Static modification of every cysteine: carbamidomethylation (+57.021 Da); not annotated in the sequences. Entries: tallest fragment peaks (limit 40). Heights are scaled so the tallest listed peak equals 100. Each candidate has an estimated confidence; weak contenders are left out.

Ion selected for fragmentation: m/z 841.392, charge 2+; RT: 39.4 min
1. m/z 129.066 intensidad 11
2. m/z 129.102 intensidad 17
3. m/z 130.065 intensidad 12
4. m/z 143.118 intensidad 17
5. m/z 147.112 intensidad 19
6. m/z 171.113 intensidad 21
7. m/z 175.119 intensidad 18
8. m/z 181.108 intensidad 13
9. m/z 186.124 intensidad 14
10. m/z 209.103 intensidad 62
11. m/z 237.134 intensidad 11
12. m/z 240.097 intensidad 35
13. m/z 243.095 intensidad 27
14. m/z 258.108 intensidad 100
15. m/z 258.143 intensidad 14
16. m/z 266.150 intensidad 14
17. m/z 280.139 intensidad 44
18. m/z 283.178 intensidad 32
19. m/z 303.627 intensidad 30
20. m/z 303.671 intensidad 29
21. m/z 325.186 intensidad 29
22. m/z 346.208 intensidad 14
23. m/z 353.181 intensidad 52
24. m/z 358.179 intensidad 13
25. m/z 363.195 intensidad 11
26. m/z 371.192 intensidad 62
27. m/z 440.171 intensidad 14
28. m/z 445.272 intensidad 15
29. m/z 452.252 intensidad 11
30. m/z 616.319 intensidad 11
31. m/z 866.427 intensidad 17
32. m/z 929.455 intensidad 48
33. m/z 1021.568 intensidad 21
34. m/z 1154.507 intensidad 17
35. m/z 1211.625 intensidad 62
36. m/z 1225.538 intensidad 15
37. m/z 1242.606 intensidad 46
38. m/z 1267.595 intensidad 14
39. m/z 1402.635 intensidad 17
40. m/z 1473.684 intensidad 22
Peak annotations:
  175.12 y1+ +R
  616.32 y5+
  1242.61 y11+
  1402.64 y12+ +C
  1473.68 y13+ +A
  209.10 b2+ +AH
  280.14 b3+ +A
  440.17 b4+ +C
  181.11 a2+
Match: AHACPAVEETPMNVR (very likely)
Modified residues: only the fixed ones
Elemental formula: C69H112N22O23S2
Matched intensity: 23%
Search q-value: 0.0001
From protein: Melatonin-related receptor (GPR50, Q13585)
Protein positions: 352-366
Species: Homo sapiens

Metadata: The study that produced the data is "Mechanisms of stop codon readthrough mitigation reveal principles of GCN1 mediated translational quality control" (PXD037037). Species in the dataset: Caenorhabditis elegans and Homo sapiens. Proteins were cut into peptides with trypsin. Recorded with HCD fragmentation (instrument: Q Exactive HF).